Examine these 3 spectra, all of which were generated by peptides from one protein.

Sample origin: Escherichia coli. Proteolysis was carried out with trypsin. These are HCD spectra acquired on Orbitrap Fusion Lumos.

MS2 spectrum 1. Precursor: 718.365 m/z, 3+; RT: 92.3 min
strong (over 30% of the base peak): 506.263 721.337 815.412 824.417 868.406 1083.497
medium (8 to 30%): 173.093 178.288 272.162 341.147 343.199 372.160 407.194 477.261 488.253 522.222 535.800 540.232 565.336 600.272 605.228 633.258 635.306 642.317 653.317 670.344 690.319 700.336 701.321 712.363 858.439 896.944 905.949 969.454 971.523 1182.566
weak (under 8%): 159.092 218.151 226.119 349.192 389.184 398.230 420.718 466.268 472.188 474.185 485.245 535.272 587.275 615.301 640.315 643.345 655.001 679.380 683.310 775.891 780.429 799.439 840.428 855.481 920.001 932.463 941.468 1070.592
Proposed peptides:
#1 TAVAYPPASLVNTFGEWMAK (0.99)
Ion assignments: 218.151 y2; 349.192 y3; 535.272 y4; 721.337 y6; 868.406 y7; 969.454 y8; 1083.497 y9; 1182.566 y10; 775.891 y14^2+; 824.417 y15^2+; 905.949 y16^2+; 941.468 y17^2+; 173.093 b2; 272.162 b3; 343.199 b4; 506.263 b5; 858.439 b9; 971.523 b10; 1070.592 b11; 815.412 y15-H2O^2+; 896.944 y16-H2O^2+; 932.463 y17-H2O^2+; 488.253 b5-H2O; 840.428 b9-H2O; 712.363 prec-H2O^3+; 466.268 int PPASL; 565.336 int PPASLV; 159.092 W immonium

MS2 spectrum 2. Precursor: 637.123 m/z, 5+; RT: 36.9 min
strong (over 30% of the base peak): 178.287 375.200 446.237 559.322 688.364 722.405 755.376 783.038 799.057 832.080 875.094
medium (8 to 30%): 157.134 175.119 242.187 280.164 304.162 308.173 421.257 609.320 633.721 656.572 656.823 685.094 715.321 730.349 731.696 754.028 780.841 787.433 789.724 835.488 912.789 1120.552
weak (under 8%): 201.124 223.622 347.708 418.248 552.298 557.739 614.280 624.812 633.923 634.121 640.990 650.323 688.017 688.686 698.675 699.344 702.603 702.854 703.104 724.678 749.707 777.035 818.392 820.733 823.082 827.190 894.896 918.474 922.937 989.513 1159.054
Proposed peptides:
#1 AVHIMGLLSAGGVHSHEDHIMAMVELAAER (0.99)
Ion assignments: 175.119 y1; 304.162 y2; 375.200 y3; 446.237 y4; 223.622 y4^2+; 559.322 y5; 280.164 y5^2+; 688.364 y6; 787.433 y7; 918.474 y8; 989.513 y9; 1120.552 y10; 730.349 y20^3+; 754.028 y21^3+; 783.038 y22^3+; 820.733 y23^3+; 308.173 b3; 421.257 b4; 552.298 b5; 609.320 b6; 722.405 b7; 835.488 b8; 418.248 b8^2+; 650.323 b19^3+; 688.017 b20^3+; 731.696 b21^3+; 755.376 b22^3+; 799.057 b23^3+; 832.080 b24^3+; 875.094 b25^3+; 912.789 b26^3+; 633.721 prec-NH3^5+; 201.124 int LS; 633.923 prec-NH3^5+ iso1; 634.121 prec-NH3^5+ iso2

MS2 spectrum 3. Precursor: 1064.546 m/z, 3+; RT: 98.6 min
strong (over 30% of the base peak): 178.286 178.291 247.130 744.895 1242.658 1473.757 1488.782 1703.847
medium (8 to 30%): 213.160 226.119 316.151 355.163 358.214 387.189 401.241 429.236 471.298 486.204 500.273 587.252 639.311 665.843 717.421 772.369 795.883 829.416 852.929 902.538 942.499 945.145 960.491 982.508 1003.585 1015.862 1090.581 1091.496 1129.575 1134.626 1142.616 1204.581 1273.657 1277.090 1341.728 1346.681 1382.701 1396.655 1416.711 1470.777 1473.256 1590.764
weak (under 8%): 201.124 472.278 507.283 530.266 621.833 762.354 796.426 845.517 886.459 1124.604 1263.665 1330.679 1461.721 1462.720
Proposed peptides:
#1 LSDIAPTMLSLMGMEIPQEMTGKPLFIVE (0.99)
Ion assignments: 247.130 y2; 507.283 y4; 717.421 y6; 845.517 y7; 902.538 y8; 1003.585 y9; 1134.626 y10; 1263.665 y11; 1488.782 y13; 744.895 y13^2+; 1346.681 y24^2+; 201.124 b2; 316.151 b3; 429.236 b4; 500.273 b5; 829.416 b8; 942.499 b9; 1142.616 b11; 1273.657 b12; 1330.679 b13; 1461.721 b14; 1590.764 b15; 1703.847 b16; 1416.711 b26^2+; 1473.256 b27^2+; 1470.777 y13-H2O; 1124.604 b11-H2O; 401.241 a4; 472.278 a5; 213.160 int IV; 226.119 int PQ; 355.163 int PQE; 358.214 int PLF; 387.189 int SDIA; 471.298 int PLFI; 486.204 int PQEM; 530.266 int PTMLS; 587.252 int PQEMT; 1462.720 b14 iso1; 1473.757 b27^2+ iso1

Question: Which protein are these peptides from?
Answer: 2,3-bisphosphoglycerate-independent phosphoglycerate mutase (gpmI, Q8XDE9).

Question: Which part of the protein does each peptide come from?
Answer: AVHIMGLLSAGGVHSHEDHIMAMVELAAER (112-141), TAVAYPPASLVNTFGEWMAK (304-323), LSDIAPTMLSLMGMEIPQEMTGKPLFIVE (486-514).

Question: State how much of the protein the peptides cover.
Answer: 15% of the protein: 79 of 514 residues.